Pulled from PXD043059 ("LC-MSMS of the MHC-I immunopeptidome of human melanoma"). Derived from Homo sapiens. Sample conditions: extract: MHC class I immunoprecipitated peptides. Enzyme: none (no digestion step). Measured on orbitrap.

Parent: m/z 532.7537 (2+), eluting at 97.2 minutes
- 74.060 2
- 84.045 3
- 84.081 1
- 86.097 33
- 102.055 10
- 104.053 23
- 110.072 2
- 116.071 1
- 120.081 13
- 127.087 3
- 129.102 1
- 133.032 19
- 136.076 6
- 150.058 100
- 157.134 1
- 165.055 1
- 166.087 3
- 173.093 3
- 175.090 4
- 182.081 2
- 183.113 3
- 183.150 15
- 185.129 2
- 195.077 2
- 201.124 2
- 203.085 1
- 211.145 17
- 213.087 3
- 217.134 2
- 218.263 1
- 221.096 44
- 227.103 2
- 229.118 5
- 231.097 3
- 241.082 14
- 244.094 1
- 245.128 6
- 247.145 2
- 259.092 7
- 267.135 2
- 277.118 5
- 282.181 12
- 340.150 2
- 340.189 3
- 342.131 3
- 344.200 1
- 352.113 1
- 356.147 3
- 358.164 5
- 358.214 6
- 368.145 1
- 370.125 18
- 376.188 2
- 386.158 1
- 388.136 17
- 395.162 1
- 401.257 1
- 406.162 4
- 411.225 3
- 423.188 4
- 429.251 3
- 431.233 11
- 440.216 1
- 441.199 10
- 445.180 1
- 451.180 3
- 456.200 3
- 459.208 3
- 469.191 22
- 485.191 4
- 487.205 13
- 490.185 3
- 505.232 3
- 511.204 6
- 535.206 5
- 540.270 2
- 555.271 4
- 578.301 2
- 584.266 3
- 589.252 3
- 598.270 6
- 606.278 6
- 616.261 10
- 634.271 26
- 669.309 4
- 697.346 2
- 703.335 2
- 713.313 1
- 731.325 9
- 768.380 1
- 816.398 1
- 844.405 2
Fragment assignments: 84.045: E-H2O immonium | 86.097: L/I immonium | 102.055: a1 | 104.053: M immonium | 120.081: F immonium | 150.058: y1 | 157.134: int. LA-CO | 183.150: int. PL-CO | 185.129: int. LA | 201.124: int. EV-CO | 203.085: y2-H2O | 211.145: int. PL | 217.134: int. FP-CO | 221.096: y2 | 229.118: int. EV | 231.097: a2 | 241.082: b2-H2O | 245.128: int. FP | 247.145: int. VF | 259.092: b2 | 282.181: int. PLA | 340.150: int. EEV-H2O | 344.200: int. VFP | 358.164: int. EEV | 358.214: int. FPL | 370.125: b3-H2O | 376.188: int. EVF | 388.136: b3 | 429.251: int. FPLA | 431.233: y4 | 459.208: a4 | 469.191: b4-H2O | 487.205: b4 | 505.232: int. EEVF | 578.301: y5 | 606.278: a5 | 616.261: b5-H2O | 634.271: b5 | 703.335: a6 | 713.313: b6-H2O | 731.325: b6 | 844.405: b7
Putative peptide: EEEVFPLAM (0.99)
Modified residues: none | Precursor mass error: +3.0 ppm | Bond coverage: 7 of 8 | Order taken from the database: none